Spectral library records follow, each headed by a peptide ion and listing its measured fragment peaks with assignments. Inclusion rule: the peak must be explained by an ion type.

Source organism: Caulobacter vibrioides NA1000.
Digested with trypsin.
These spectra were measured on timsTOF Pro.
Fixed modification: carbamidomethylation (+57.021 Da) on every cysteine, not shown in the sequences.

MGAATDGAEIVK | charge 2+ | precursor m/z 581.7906
244.0928 6 int. DGA
246.1779 7 y2
260.1038 47 b3
303.1470 16 a4
331.1407 14 b4
373.1326 10 int. DGAE
488.3034 5 y4
529.2018 6 b6-H2O
559.3449 8 y5
572.7826 21 parent-H2O^2
616.3658 50 y6
731.3918 64 y7
814.4208 6 y8-H2O
832.4396 100 y8
885.4666 16 y9-H2O
903.4803 58 y9
956.5026 17 y10-H2O
974.5132 25 y10
1013.5272 22 y11-H2O
1031.5356 69 y11
1162.5697 97 parent
Confidence: 0.99

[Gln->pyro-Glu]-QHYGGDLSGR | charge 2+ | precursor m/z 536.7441
221.1027 19 a2
249.0967 34 b2
319.1680 5 y3
384.1672 6 a3
412.1615 20 b3
432.2539 22 y4
469.1856 4 b4
547.2817 11 y5
604.3026 26 y6
641.2303 7 b6
661.3245 82 y7
806.3726 6 y8-H2O
824.3885 68 y8
961.4497 5 y9
1072.4807 100 parent
Confidence: 0.99

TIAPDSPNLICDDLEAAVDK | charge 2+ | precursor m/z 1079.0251
262.1384 1 y2
300.1190 3 int. PDS
361.2085 2 y3
432.2422 3 y4
498.2473 2 b5
503.2822 2 y5
511.2114 1 int. PDSPN
585.2831 8 b6
632.3259 2 y6
745.4132 2 y7
860.4375 2 y8
909.4678 3 b9
1022.5561 3 b10
1135.4861 6 y10
1248.5717 3 y11
1572.7577 3 y14
1871.8679 50 y17
1942.9043 31 y18
2157.0376 100 parent
Confidence: 0.99

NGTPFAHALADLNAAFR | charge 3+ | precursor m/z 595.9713
273.1187 13 b3
281.1442 19 y5-NH3^2
453.2267 19 int. PFAH
464.2590 29 y4
524.2621 31 int. PFAHA
561.2834 15 y5-NH3
578.3034 65 y5
590.3008 27 parent-NH3^3
635.3315 16 y12^2
637.3465 22 int. PFAHAL
691.3888 19 y6
757.3982 100 y14^2
877.4470 46 y8
990.5398 91 y9
1061.5736 21 y10
1671.8602 59 y16
Confidence: 0.99

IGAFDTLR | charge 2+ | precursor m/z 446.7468
271.1787 2 y2-NH3
288.2001 4 y2
364.1484 3 int. FDT
389.2495 22 y3
391.1601 2 int. GAFD
486.2701 1 y4-H2O
487.2546 1 y4-NH3
504.2762 24 y4
634.3209 6 y5-NH3
651.3449 30 y5
722.3846 27 y6
779.4033 100 y7
Confidence: 0.99